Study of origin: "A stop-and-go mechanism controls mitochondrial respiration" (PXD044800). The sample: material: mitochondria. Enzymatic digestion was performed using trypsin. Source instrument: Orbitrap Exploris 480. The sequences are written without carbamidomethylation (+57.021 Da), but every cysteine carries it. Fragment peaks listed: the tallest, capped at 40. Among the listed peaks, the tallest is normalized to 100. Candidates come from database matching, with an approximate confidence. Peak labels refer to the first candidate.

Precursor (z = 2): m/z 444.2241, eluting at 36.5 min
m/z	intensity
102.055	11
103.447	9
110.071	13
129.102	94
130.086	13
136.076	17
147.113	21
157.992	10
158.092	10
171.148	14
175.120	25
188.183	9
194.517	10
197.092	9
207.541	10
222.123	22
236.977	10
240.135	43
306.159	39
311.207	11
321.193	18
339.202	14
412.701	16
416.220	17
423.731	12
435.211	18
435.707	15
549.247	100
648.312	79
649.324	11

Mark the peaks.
{"y1": 175.120, "y2": 306.159, "y4": 549.247, "y5": 648.312, "b2": 240.135, "b3": 339.202, "y1-NH3": 158.092, "b2-H2O": 222.123, "b3-H2O": 321.193, "a3": 311.207, "precursor-H2O^2": 435.211, "precursor-NH3^2": 435.707, "immonium E": 102.055}

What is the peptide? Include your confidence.
#1 (pyro)-QKVNEMR (95%)